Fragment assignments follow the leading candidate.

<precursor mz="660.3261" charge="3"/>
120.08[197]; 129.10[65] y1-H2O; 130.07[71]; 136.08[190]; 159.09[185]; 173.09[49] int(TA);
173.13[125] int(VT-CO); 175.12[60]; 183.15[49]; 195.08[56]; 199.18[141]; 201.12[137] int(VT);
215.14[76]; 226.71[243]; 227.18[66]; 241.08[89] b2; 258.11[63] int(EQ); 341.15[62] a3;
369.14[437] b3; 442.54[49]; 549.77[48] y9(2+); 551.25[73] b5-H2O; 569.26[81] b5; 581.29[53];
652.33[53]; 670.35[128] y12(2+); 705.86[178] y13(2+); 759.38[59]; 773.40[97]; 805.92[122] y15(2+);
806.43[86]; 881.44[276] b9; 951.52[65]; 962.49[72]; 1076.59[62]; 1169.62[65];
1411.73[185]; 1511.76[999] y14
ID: [Gln->pyro-Glu]-QEQVTAAVAHAVEQQMQK, 90%
Molecular formula: C83H135N25O29S | Calculated monoisotopic mass: 1977.9578 Da | Matched intensity: 57% | Bonds covered: 6 of 17 | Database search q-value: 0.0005 | Protein match: Calcium homeostasis endoplasmic reticulum protein (CHERP, Q8IWX8) | Position in protein: 128-145 | Species: Homo sapiens | Precursor neutral mass: 1977.956 Da | Residues the ladder does not order: Q1-E2, A7-A9, H10-K18

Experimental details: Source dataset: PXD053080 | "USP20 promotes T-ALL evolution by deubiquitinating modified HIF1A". organism=Homo sapiens. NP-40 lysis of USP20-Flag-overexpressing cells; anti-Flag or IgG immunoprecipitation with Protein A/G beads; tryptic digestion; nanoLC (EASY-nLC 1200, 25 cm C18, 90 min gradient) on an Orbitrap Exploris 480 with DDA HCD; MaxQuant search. Digestion was done with trypsin. Measured on Orbitrap Exploris 480. Peaks come from MaxQuant's processed lists, in which most multiply charged fragments are given as 1+.